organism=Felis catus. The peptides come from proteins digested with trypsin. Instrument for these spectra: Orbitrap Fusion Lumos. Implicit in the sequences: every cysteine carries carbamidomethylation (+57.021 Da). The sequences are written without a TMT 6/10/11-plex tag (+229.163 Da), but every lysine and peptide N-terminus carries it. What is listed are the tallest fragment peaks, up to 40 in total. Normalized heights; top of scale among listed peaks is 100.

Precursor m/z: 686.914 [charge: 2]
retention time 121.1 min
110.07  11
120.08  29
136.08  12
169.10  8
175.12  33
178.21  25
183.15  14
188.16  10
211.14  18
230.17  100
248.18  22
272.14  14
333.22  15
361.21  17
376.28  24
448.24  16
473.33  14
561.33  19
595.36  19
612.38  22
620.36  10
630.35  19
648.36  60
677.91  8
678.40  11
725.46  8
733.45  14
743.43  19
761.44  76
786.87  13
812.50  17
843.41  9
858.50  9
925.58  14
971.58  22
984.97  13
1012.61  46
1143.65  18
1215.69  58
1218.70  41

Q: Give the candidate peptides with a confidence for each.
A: MSLSLPLINR (confidence 99%)

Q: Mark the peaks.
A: 175.12: y1, 183.15: LP-CO internal, 211.14: LP internal, 230.17: intact tag, 272.14: y2-NH3, 333.22: a1, 361.21: b1, 448.24: b2, 561.33: b3, 595.36: y5-NH3, 612.38: y5, 620.36: a4, 630.35: b4-H2O, 648.36: b4, 677.91: prec-H2O++, 678.40: prec-NH3++, 725.46: y6, 733.45: a5, 743.43: b5-H2O, 761.44: b5, 812.50: y7, 858.50: b6, 925.58: y8, 971.58: b7, 1012.61: y9